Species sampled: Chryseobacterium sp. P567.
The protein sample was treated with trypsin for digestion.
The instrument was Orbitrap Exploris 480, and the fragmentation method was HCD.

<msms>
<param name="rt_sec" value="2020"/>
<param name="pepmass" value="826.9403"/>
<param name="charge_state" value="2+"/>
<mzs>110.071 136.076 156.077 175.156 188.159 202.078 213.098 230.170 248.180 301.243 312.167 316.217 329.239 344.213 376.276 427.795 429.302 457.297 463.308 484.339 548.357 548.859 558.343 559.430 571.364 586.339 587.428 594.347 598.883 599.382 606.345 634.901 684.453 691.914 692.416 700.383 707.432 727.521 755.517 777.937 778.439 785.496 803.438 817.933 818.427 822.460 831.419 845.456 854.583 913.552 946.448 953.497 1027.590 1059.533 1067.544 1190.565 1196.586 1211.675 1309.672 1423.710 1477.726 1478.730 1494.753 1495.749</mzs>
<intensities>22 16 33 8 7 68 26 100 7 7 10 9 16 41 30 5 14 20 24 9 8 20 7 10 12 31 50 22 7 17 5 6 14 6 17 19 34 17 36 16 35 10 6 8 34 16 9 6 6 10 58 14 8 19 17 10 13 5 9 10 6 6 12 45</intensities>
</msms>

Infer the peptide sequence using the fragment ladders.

The precursor is at m/z 826.9403, its charge is 2+, and its neutral mass is 1651.866 Da.

y fragments, read from the C-terminus, starting with one water and one proton (19.018):
y1 376.276: +357.258 = K(+229.16)
y2 463.308: +87.032 = S
y3 594.347: +131.039 = M
y4 707.432: +113.085 = L/I
y5 822.460: +115.028 = D
y6 953.497: +131.037 = M
y7 1067.544: +114.047 = N
y8 1196.586: +129.042 = E
y9 1309.672: +113.086 = L/I
Between the last y ion and the whole peptide (MH+): 343.20 = N with the terminal +229.16

b ladder as read from the N-terminus, with a proton (1.007) as the base:
b1 344.213: +343.206 = N with the terminal +229.16
b2 457.297: +113.084 = L/I
b3 586.339: +129.042 = E
b4 700.383: +114.044 = N
b5 831.419: +131.036 = M
b6 946.448: +115.029 = D
b7 1059.533: +113.085 = L/I
b8 1190.565: +131.032 = M
From the end of the b ladder to the whole peptide (MH+, less water): 444.30 = a gap consistent with K(+229.16) + S

The match is (tmt)-NLENMDIMSK(tmt) (calculated mass 1651.868 Da). The masses do not tell L from I, so that choice is not read from the ladders.

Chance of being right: 99%
Fragment matches:
whole tag 230.170
a1 316.217
b1 344.213
y1 376.276
a2 429.302
b2 457.297
y2 463.308
a3 558.343
b3 586.339
y3 594.347
b4 700.383
y4 707.432
parent-H2O(2+) 817.933
parent-NH3(2+) 818.427
y5 822.460
b5 831.419
b6 946.448
y6 953.497
b7 1059.533
y7 1067.544
b8 1190.565
y8 1196.586
y9 1309.672